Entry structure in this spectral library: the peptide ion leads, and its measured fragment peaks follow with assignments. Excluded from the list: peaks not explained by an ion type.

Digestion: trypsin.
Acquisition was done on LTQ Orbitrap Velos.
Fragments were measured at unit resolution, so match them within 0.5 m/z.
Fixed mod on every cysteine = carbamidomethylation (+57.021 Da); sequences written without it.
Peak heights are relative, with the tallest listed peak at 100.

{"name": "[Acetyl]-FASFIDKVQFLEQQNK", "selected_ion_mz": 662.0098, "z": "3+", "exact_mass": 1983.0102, "mz": [233.2,330.2,348.2,477.4,540.0,628.5,631.7,689.1,745.6,759.5,798.7,819.2,853.8,862.7,898.0,906.6,1034.7,1078.7,1079.7,1225.8], "height": [4,4,2,4,7,8,7,17,32,8,5,47,20,100,6,13,4,4,3,4], "ann": ["a2","b3-H2O","b3","b4-H2O","b9 2+","y5-H2O","y10 2+","y11 2+","y12 2+","y6","b13 2+","y13 2+","b14-H2O 2+ or y14-H2O 2+","y14 2+ or b14 2+","y15 2+","y7","y8","b9","b9 isotope","b10"]}
Posterior probability: 0.85